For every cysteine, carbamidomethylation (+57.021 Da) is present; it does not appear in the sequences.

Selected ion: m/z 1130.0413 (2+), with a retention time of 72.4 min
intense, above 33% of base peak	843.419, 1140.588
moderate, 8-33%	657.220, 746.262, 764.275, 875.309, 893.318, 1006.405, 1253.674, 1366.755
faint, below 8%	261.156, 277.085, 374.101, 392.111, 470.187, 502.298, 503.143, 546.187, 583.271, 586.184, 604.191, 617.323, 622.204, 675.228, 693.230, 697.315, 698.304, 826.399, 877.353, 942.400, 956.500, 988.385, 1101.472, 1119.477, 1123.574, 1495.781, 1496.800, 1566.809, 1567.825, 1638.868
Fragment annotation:
  261.16 y2 +NK
  502.30 y4 +QL
  617.32 y5 +D
  843.42 y7 +PE
  956.50 y8 +I
  1140.59 y10 +PS
  1253.67 y11 +L
  1366.76 y12 +L
  1495.78 y13 +E
  392.11 b3 +EDM[Oxidation]
  622.20 b5 +ET
  693.23 b6 +A
  764.28 b7 +A
  893.32 b8 +E
  1006.41 b9 +L
  1119.48 b10 +L
  826.40 y7-NH3
  1123.57 y10-NH3
  374.10 b3-H2O
  503.14 b4-H2O
  604.19 b5-H2O
  675.23 b6-H2O
  746.26 b7-H2O
  875.31 b8-H2O
  942.40 b9-CH4SO
  988.39 b9-H2O
  1101.47 b10-H2O
  277.09 internal M[Oxidation]E
  470.19 internal PEDQ
  583.27 internal PEDQL
  697.32 internal PEDQLN
Candidate: EDM[Oxidation]ETAAELLPSIPEDQLNK
ID confidence: 99%
Could also be: none
Modified residues: oxidation on M3
Precursor error: +2.5 ppm
Explained intensity: 88%
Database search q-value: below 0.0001
Protein's organism: Sordaria macrospora

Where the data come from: The sample originates from Sordaria macrospora. Conditions of this sample: strain: R19027 (wild type); genotype: wild type; genome: PRJNA391581; material: mycelium; time: 7 days; medium: BMM liquid medium; method: trypsin digestion, pH 8. The protein sample was treated with trypsin for digestion.